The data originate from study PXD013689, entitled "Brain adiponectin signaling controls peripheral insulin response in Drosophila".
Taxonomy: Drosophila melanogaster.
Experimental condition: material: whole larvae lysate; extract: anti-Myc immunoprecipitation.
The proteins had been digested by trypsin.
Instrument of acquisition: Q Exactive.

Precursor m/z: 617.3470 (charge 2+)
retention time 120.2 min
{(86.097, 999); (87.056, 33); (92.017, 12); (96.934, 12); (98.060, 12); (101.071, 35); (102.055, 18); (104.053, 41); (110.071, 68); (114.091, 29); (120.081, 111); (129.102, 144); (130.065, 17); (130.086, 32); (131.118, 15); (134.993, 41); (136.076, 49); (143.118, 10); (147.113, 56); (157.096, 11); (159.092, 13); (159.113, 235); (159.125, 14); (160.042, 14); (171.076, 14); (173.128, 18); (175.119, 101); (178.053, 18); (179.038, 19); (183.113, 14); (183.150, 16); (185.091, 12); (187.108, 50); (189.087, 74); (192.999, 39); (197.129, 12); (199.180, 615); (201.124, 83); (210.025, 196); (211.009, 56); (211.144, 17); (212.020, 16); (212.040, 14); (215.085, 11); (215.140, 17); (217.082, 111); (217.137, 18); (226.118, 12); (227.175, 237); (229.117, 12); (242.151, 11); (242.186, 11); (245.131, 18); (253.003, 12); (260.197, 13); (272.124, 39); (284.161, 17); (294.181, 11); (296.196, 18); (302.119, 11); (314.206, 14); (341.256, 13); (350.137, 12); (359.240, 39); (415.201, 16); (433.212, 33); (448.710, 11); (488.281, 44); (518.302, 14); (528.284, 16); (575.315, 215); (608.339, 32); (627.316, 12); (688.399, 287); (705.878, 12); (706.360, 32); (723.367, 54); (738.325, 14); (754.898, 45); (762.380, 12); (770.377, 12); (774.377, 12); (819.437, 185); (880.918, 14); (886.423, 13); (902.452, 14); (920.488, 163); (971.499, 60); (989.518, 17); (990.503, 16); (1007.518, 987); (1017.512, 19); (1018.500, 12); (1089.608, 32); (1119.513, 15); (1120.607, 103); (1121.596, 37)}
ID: ILSTMLSEAIR, firm
PTMs: none
Bonds covered: 9 of 10
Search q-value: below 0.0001
Source protein: Trifunctional enzyme subunit alpha, mitochondrial (Mtpalpha, Q9V397)
Position in protein: 562-572
Residues whose order the peaks leave open: A9-I10
Annotated peaks:
L/I immonium	86.097
E immonium	102.055
M immonium	104.053
int ST-H2O	171.076
int LS-CO	173.128
y1	175.119
int LS-H2O	183.113
int ST	189.087
a2	199.180
int LS	201.124
int SE	217.082
int ML-CO	217.137
b2	227.175
int ML	245.131
b3-H2O	296.196
b3	314.206
y3	359.240
int LSTM	433.212
y4	488.281
b5-H2O	528.284
y5	575.315
p-H2O^2+	608.339
y6	688.399
y7	819.437
y8	920.488
y9-H2O	989.518
y9	1007.518
y10	1120.607